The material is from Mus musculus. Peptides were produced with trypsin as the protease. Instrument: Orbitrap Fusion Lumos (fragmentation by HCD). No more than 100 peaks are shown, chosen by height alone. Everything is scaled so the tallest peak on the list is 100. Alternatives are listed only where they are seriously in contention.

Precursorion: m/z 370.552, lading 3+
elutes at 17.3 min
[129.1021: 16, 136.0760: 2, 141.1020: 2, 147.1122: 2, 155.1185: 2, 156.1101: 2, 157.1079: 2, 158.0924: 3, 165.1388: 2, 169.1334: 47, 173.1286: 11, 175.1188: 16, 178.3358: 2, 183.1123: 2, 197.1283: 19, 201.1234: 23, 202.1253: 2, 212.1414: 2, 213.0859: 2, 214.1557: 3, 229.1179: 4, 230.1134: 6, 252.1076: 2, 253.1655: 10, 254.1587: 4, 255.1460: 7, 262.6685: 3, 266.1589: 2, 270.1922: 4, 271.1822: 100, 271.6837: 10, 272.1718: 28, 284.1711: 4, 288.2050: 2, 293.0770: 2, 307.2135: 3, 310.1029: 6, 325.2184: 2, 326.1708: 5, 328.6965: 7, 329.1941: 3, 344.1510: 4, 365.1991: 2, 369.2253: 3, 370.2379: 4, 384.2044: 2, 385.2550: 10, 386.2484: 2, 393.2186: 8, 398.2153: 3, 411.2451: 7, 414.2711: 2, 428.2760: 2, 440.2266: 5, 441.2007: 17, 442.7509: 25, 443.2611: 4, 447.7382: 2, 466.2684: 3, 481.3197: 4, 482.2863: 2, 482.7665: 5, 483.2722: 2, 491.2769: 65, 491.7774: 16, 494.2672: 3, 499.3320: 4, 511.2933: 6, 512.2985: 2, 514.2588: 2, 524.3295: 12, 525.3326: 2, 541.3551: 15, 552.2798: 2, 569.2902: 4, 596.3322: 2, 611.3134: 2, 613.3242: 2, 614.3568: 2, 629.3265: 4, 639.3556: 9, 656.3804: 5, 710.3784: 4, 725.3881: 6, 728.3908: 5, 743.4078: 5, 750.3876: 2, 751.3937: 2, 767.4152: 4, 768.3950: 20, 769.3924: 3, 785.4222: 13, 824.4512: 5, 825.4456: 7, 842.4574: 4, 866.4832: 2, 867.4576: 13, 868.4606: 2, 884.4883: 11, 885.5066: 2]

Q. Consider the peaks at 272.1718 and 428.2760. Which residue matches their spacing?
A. Peak-to-peak difference 156.1042; matches arginine (R), residue mass 156.1011.

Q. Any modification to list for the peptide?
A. No.

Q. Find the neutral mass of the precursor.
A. The value is 1108.634 Da, the product of (m/z − 1.00728) and 3.

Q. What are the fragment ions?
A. 157.1079 -> y1-H2O, 158.0924 -> y1-NH3, 169.1334 -> internal PV-CO, 175.1188 -> y1, 197.1283 -> internal PV, 201.1234 -> internal VE-CO, 202.1253 -> internal VE-CO iso1, 229.1179 -> internal VE, 254.1587 -> y2-H2O, 255.1460 -> y2-NH3, 262.6685 -> y4-NH3^2, 270.1922 -> internal LR, 271.1822 -> y4^2, 271.6837 -> y4^2 iso1, 272.1718 -> y2, 307.2135 -> b3-H2O, 325.2184 -> b3, 326.1708 -> internal PVE, 328.6965 -> y5^2, 384.2044 -> y6-H2O^2, 393.2186 -> y6^2, 411.2451 -> y3-NH3, 428.2760 -> y3, 441.2007 -> internal PVED, 442.7509 -> y7^2, 482.7665 -> y8-NH3^2, 483.2722 -> y8-NH3^2 iso1, 491.2769 -> y8^2, 491.7774 -> y8^2 iso1, 514.2588 -> internal EDLR, 524.3295 -> y4-NH3, 525.3326 -> y4-NH3 iso1, 541.3551 -> y4, 569.2902 -> b5, 639.3556 -> y5-NH3, 656.3804 -> y5, 710.3784 -> internal PVEDLR, 767.4152 -> y6-H2O, 768.3950 -> y6-NH3, 769.3924 -> y6-NH3 iso1, 785.4222 -> y6, 866.4832 -> y7-H2O, 867.4576 -> y7-NH3, 868.4606 -> y7-NH3 iso1, 884.4883 -> y7

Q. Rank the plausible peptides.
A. KPVEDLRPR
Certainty: confident, 99%

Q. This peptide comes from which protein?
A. E3 ubiquitin-protein ligase DTX3L (Dtx3l, Q3UIR3), residues 90 to 98.

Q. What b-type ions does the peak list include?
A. b3 and b5.

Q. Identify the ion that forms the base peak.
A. Assignment for m/z 271.1822: y4^2, i.e. the last 4 residues (LRPR), charge 2+.

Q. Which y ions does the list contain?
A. y1, y2, y3, y4, y5, y6, y7 and y8.